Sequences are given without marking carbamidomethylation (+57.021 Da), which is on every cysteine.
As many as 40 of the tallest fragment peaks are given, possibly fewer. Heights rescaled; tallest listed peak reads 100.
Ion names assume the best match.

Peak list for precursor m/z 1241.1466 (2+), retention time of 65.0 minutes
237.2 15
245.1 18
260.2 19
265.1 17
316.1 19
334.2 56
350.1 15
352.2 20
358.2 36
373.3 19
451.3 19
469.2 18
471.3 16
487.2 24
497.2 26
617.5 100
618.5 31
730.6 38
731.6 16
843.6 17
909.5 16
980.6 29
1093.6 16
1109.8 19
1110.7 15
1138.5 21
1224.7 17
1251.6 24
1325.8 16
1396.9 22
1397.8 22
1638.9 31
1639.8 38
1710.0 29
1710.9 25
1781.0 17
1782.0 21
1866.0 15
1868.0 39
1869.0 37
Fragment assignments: [(260.2, "y2"), (373.3, "y3"), (617.5, "y5"), (730.6, "y6"), (843.6, "y7"), (980.6, "y8"), (1109.8, "y9"), (1224.7, "y10"), (1325.8, "y11"), (1396.9, "y12"), (1638.9, "y14"), (1710.0, "y15"), (1781.0, "y16"), (1868.0, "y17"), (265.1, "b2"), (352.2, "b3"), (334.2, "b3-H2O"), (497.2, "b4-H2O"), (1138.5, "b11-H2O"), (237.2, "a2"), (487.2, "a4"), (618.5, "y5 isotope"), (731.6, "y6 isotope"), (1110.7, "y9 isotope"), (1397.8, "y12 isotope"), (1639.8, "y14 isotope"), (1710.9, "y15 isotope"), (1782.0, "y16 isotope"), (1869.0, "y17 isotope")]
Proposed sequence: YTSYVSAANQATDEHILPFLLK (high)
Modified residues: none
Formula: C114H173N27O35
Calculated monoisotopic mass: 2480.2587 Da
Precursor mass error: +8.0 ppm
Bonds covered: 16 of 21
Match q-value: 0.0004

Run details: Species of origin: Trypanosoma brucei. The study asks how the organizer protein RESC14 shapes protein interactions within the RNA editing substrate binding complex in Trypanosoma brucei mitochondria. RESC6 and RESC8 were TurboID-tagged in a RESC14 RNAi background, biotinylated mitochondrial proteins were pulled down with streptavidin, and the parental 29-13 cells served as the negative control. Experimental condition: strain: procyclic form 29-13; material: mitochondrial extract; extract: streptavidin pulldown of biotinylated proteins; genotype: RESC8-TurboID, RESC14 RNAi. Protease for the digest: trypsin. Precursors were fragmented using HCD; instrument: Orbitrap Fusion Lumos. Fragments were measured at unit resolution, so match them within 0.5 m/z.